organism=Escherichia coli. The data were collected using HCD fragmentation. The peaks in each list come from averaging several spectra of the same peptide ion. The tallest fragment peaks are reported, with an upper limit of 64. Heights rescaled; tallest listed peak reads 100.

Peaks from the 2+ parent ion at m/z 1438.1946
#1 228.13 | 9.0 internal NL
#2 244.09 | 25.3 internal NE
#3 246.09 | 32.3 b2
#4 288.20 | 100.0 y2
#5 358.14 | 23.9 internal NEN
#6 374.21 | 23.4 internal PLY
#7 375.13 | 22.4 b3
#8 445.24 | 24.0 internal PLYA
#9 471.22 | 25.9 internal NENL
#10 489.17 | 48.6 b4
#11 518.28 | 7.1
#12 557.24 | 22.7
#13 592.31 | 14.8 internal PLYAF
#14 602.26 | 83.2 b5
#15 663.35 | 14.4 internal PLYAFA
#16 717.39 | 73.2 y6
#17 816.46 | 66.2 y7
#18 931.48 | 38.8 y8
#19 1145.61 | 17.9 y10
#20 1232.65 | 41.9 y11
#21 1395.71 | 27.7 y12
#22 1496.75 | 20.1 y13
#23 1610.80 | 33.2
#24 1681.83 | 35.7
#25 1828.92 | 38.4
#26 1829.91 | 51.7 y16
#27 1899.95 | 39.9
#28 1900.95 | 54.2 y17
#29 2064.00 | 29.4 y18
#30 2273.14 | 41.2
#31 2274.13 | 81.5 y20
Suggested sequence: MNENLPLYAFAN[Deamidated]TYSTLDVSLNDLR
Certainty: 95%
Chemical formula: C127H195N31O43S | Matched intensity: 81% | Species: Escherichia coli